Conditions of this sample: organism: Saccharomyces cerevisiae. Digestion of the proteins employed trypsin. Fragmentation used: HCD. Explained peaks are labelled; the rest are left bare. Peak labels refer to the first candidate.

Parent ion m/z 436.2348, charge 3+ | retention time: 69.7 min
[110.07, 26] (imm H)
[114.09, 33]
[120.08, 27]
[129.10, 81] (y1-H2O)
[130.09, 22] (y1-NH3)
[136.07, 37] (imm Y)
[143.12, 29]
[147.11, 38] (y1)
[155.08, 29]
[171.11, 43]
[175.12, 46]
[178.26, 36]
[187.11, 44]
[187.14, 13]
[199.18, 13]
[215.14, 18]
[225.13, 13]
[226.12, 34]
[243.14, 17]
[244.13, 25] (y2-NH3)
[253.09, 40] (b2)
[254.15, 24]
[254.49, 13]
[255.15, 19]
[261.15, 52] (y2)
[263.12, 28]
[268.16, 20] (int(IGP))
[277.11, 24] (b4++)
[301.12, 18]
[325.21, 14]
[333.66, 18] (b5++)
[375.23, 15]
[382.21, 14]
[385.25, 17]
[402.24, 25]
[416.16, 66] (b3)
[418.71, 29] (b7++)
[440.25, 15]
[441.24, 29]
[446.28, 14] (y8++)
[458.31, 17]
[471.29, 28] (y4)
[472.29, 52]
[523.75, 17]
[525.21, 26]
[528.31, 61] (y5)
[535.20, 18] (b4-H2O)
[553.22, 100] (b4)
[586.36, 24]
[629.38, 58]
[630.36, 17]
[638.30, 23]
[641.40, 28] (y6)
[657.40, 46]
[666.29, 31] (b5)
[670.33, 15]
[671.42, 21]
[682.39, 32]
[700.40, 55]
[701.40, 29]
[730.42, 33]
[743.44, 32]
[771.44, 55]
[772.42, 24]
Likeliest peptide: DHYHLIGPLNK, 99%
Theoretical neutral mass: 1305.6830 Da
Precursor error: -0.3 ppm
Explained intensity: 39%
Bond coverage: 8 of 10
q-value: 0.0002
Observed mass: 1305.683 Da
Order taken from the database: D1-H2, P8-L9